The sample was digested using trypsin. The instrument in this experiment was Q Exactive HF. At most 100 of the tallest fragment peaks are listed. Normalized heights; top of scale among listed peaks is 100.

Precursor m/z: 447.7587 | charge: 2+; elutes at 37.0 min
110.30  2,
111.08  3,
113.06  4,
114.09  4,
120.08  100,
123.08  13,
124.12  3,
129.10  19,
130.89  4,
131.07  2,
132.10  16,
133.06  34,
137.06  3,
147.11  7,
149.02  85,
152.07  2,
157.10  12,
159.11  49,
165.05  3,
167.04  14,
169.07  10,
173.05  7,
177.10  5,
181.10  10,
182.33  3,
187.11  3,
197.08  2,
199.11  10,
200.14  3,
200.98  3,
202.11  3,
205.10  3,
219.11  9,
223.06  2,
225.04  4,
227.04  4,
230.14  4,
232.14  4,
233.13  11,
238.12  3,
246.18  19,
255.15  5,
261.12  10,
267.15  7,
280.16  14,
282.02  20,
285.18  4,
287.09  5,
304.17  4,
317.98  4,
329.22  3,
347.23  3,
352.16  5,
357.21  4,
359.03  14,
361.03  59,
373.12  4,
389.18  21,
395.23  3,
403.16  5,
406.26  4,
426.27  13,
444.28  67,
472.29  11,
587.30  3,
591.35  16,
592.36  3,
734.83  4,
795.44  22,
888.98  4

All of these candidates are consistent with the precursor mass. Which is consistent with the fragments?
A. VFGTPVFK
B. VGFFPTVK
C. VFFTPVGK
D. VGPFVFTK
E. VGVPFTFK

Result: B, VGFFPTVK. b and y ions that find a matching peak: 4 for A, 8 for B, 2 for C, 4 for D and 4 for E.

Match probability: 99%
What each peak is: 120.08 is imm. F, 444.28 is y4, 795.44 is y7, 246.18 is y2, 129.10 is a2, 591.35 is y5, 426.27 is y4-H2O, 157.10 is b2, 147.11 is y1, 352.16 is internal GFF, 304.17 is b3, 329.22 is y3-H2O, 347.23 is y3